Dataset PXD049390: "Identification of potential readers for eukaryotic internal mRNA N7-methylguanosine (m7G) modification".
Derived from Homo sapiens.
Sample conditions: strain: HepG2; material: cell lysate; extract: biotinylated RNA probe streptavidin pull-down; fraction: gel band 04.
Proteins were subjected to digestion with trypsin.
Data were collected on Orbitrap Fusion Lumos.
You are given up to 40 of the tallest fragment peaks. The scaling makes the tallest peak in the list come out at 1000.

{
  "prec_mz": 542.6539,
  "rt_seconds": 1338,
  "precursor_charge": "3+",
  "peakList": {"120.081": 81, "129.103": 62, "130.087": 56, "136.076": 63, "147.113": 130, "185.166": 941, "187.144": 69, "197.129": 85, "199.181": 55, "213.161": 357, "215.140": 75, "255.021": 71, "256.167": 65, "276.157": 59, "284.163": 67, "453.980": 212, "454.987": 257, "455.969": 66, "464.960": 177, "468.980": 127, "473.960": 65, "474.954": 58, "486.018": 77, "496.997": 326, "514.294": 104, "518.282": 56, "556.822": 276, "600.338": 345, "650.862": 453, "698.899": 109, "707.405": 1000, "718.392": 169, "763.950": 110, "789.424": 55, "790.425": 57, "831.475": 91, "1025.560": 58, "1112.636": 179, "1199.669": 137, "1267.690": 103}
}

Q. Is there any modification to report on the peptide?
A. Negative.

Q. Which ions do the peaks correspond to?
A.
147.113 y(1) +K
276.157 y(2) +E
518.282 y(4) +EL
1112.636 y(9)
556.822 y(9)^2+
1199.669 y(10) +S
600.338 y(10)^2+
650.862 y(11)^2+ +T
707.405 y(12)^2+ +L
763.950 y(13)^2+ +I
213.161 b(2) +VI
129.103 y(1)-H2O
130.087 y(1)-NH3
185.166 a(2)
187.144 int LT-CO
197.129 int LT-H2O
215.140 int LT

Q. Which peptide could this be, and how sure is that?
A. VILTSPLIRDELEK, firm

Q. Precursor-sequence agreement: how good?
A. The theoretical m/z is 542.6539, which gives an error of -0.1 ppm.

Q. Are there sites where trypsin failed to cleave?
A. 1, namely after R9.